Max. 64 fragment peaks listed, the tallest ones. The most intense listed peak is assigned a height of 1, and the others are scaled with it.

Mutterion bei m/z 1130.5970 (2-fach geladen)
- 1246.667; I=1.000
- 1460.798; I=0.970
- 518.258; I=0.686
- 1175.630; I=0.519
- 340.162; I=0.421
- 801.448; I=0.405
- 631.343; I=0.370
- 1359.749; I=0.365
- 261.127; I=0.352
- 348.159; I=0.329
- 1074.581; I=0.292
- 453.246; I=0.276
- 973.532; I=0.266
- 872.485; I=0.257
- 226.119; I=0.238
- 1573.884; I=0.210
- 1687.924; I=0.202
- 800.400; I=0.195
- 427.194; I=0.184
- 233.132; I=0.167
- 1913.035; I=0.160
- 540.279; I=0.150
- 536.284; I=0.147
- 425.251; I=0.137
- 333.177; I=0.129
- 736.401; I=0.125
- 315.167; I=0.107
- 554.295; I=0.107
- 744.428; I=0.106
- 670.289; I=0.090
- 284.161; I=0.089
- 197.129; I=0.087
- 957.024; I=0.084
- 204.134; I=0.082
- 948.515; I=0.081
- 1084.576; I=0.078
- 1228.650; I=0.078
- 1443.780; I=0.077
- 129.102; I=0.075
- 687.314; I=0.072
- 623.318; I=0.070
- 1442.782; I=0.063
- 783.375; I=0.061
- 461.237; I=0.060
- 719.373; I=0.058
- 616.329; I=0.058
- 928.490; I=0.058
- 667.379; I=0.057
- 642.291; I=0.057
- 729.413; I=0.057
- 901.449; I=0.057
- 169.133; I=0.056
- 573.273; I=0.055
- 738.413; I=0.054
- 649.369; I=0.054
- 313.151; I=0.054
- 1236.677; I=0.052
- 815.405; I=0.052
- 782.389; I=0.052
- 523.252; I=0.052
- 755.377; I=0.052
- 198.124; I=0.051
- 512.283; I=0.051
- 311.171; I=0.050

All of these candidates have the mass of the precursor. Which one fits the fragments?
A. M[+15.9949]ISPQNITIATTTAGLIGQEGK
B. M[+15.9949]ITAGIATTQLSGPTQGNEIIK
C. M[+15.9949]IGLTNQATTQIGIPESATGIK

A. Ion types: b and y; matched: 24 for A, 2 for B and 1 for C.

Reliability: 0.99
Peak annotations: 1246.667 = y13, 1460.798 = y15, 518.258 = y5, 1175.630 = y12, 340.162 = PQN internal, 801.448 = y8, 631.343 = y6, 1359.749 = y14, 261.127 = b2, 348.159 = b3, 1074.581 = y11, 453.246 = PQNI internal, 973.532 = y10, 872.485 = y9, 226.119 = PQ internal, 1573.884 = y16, 1687.924 = y17, 800.400 = b7, 427.194 = SPQN internal, 233.132 = a2, 1913.035 = y19, 333.177 = y3, 736.401 = b7-CH4SO, 315.167 = y3-H2O, 554.295 = PQNIT internal, 744.428 = y7, 670.289 = b6-NH3, 284.161 = b3-CH4SO, 197.129 = b2-CH4SO, 957.024 = y19 2+, 204.134 = y2, 948.515 = y19-NH3 2+, 1228.650 = y13-H2O, 1443.780 = y15-NH3, 129.102 = y1-H2O, 687.314 = b6, 623.318 = b6-CH4SO, 1442.782 = y15-H2O, 783.375 = b7-NH3, 461.237 = y4, 667.379 = PQNITI internal, 901.449 = b8, 573.273 = b5, 313.151 = SPQ internal, 782.389 = b7-H2O, 198.124 = PQ-CO internal